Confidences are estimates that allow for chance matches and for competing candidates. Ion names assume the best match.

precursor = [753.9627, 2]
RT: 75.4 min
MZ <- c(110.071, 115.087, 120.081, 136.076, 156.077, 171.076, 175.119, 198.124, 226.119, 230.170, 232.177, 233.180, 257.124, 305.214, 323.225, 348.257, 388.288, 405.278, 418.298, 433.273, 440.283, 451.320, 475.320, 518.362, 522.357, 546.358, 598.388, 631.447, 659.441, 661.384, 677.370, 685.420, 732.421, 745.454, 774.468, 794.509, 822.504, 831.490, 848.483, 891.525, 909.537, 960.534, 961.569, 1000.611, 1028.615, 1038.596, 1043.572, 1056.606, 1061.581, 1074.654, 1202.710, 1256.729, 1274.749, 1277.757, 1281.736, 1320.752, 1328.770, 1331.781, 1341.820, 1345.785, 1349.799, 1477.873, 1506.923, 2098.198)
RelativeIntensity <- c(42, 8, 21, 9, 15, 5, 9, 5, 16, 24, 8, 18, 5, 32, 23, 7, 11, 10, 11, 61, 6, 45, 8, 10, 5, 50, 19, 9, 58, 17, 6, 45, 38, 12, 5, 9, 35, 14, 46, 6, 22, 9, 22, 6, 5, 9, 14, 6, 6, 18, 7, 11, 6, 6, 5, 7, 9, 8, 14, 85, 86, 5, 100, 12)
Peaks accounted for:
- 120.081: immonium F
- 136.076: immonium Y
- 305.214: intact tag
- 405.278: a1
- 433.273: b1
- 451.320: y1
- 518.362: a2
- 546.358: b2
- 598.388: y2
- 631.447: a3
- 659.441: b3
- 685.420: y3
- 745.454: precursor-NH3^2
- 794.509: a4
- 822.504: b4
- 848.483: y4
- 891.525: b5-H2O
- 909.537: b5
- 961.569: y5
- 1028.615: a6
- 1038.596: b6-H2O
- 1056.606: b6
- 1074.654: y6
- 1506.923: precursor
Candidates:
* [+304.2071]-QLLYSFK[+304.2071], near certain, 99%
PTMs: a TMTpro tag on the N-terminus and a TMTpro tag on K7
Explained intensity: 52%
Bonds covered: 6 of 6
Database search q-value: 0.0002
Observed mass: 1505.911 Da
Residues whose order the peaks leave open: none

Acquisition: The sample analysed here came from Rattus norvegicus. The protease used was trypsin. The spectra were recorded on Q Exactive HF.